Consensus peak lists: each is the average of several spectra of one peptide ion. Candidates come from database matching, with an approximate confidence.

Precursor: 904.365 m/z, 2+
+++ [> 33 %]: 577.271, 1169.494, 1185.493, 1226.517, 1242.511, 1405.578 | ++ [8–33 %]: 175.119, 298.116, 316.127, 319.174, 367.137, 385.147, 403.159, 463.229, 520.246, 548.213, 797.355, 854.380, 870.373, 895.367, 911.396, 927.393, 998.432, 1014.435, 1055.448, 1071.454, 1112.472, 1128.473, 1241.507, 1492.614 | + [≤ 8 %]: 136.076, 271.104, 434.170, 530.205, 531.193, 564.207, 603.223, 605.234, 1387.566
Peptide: GGSGGSYGGGGS[+15.9949]GGGYGGGSGSR (0.99)
PTMs: oxidation on S12
Share of listed intensity explained: 64%
Bond coverage: 15 of 22
Residues the ladder does not order: G1-G5, G15-Y16, G19-S20, G21-S22
Peaks accounted for:
Y immonium	136.076
y1	175.119
b5-H2O	298.116
b5	316.127
y3	319.174
b6-H2O	385.147
b6	403.159
y5	463.229
y6	520.246
b7-H2O	548.213
y7	577.271
b8-H2O	605.234
y9	797.355
y10	854.380
precursor-H2O++	895.367
y11	911.396
y12	1014.435
y13	1071.454
y14	1128.473
y15	1185.493
y16	1242.511
y17-H2O	1387.566
y17	1405.578
y18	1492.614

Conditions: Origin (species): Escherichia coli. Method used for fragmentation: HCD.